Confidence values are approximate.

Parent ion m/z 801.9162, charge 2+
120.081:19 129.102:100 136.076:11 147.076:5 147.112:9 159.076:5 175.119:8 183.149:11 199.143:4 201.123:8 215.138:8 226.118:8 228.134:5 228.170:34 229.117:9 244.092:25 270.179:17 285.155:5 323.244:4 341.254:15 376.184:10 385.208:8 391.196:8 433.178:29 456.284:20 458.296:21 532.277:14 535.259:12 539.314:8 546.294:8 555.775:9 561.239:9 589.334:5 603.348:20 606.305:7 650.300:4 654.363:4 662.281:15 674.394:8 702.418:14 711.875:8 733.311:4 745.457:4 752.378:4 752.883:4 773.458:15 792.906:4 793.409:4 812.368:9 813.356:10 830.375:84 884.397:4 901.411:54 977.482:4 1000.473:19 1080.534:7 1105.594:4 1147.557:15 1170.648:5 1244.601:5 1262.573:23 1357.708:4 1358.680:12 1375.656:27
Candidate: VKLDFVAPATGAHNY [99%]
Calculated monoisotopic mass: 1601.8202 Da
Precursor error: -1.5 ppm
Intensity explained: 60%
Protein match: U5 small nuclear ribonucleoprotein 200 kDa helicase (SNRNP200, O75643)
Organism: Homo sapiens
Measured neutral mass: 1601.818 Da
Matched peaks:
ion	m/z
y3	433.178
y5	561.239
y6	662.281
y8	830.375
y9	901.411
y10	1000.473
y11	1147.557
y12	1262.573
y13	1375.656
y14 2+	752.378
b2	228.170
b3	341.254
b4	456.284
b5	603.348
b6	702.418
b7	773.458
b12	1170.648
b13 2+	654.363
y8-H2O	812.368
y8-NH3	813.356
y9-NH3	884.397
b3-H2O	323.244
a7	745.457
precursor-H2O 2+	792.906
precursor-NH3 2+	793.409
int TG	159.076
int LD-CO	201.123
int LD	229.117
int LDF	376.184
int PATGAH	535.259
F immonium	120.081
Y immonium	136.076
y14 2+ isotope	752.883

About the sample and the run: This one is from Homo sapiens. The sample: strain: K562; treatment: none (nuclear proteome); extract: nuclear extract, FASP digest; method: label-free, UPS2 spike-in. Fragmented by HCD.